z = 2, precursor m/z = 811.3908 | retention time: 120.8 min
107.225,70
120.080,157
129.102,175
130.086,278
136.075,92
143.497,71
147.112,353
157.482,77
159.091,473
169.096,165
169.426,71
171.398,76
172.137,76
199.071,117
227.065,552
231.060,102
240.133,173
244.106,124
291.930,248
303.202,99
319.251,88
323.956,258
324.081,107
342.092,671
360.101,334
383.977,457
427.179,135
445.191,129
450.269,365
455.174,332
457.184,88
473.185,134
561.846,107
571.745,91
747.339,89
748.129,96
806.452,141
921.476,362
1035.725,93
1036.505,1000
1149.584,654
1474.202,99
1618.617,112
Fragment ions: {"y1+": 147.11, "y3+": 303.20, "y4+": 450.27, "y7+": 806.45, "y8+": 921.48, "y9+": 1036.51, "y10+": 1149.58, "b3+": 360.10, "b4+": 473.19, "y1-H2O+": 129.10, "y1-NH3+": 130.09, "b2-H2O+": 227.07, "b3-H2O+": 342.09, "b4-H2O+": 455.17, "a4+": 445.19, "DD internal": 231.06, "GW internal": 244.11, "imm(F)": 120.08, "imm(W)": 159.09}
Top hit: EDDLLDDGWLFGVK
ID confidence: very strong, 99%
Other possibilities: none found
Modifications: none | Elemental formula: C74H108N16O25 | Calculated monoisotopic mass: 1620.7672 Da | Precursor error: -0.1 ppm | Cleavages seen: 8 of 13 | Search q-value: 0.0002 | Protein: BMA-AMPH-1 (bma-amph-1, A0A0K0JF81) | Protein positions: 431-444 | Organism: Brugia malayi | Observed mass: 1620.767 Da | Order not shown by the fragments: E1-D3, G8-L10, G12-V13

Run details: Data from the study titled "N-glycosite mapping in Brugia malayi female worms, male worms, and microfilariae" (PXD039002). The sample comes from Brugia malayi. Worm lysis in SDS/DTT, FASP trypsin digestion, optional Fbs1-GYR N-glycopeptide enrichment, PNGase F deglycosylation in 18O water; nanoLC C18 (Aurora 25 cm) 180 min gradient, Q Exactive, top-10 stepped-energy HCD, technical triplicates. Recorded for this sample: material: whole worms; time: adult female; treatment: PNGase F deglycosylation in 18O water; extract: total tryptic peptides (no enrichment). enzyme=trypsin. Acquisition: HCD on Q Exactive.